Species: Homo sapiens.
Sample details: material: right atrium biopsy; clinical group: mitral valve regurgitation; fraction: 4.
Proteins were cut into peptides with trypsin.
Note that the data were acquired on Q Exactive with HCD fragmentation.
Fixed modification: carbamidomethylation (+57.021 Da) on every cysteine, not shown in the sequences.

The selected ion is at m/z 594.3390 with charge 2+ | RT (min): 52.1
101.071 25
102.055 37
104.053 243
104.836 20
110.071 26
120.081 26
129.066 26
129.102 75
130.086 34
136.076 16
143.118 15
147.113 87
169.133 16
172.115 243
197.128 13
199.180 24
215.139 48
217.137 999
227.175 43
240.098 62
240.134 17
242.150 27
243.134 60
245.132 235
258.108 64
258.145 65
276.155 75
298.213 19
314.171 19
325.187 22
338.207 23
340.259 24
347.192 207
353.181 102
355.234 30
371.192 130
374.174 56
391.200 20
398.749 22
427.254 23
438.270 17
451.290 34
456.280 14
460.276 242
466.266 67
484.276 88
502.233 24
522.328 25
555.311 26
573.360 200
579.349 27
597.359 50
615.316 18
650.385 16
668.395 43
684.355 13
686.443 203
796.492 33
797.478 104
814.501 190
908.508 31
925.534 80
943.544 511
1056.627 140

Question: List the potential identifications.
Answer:
1) MLEQLLLAEK (99%)

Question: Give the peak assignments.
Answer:
147.113  y1
276.155  y2
347.192  y3
460.276  y4
573.360  y5
686.443  y6
814.501  y7
943.544  y8
1056.627  y9
245.132  b2
374.174  b3
502.233  b4
615.316  b5
129.102  y1-H2O
130.086  y1-NH3
258.145  y2-H2O
796.492  y7-H2O
797.478  y7-NH3
398.749  y7-H2O^2
925.534  y8-H2O
217.137  a2
199.180  int LL-CO
215.139  int LE-CO
227.175  int LL
240.098  int EQ-H2O
242.150  int QL
243.134  int LE
258.108  int EQ
298.213  int LLA
314.171  int LAE
340.259  int LLL
353.181  int LEQ-H2O
355.234  int QLL
371.192  int LEQ
427.254  int LLAE
484.276  int LEQL
101.071  imm(Q)
102.055  imm(E)
104.053  imm(M)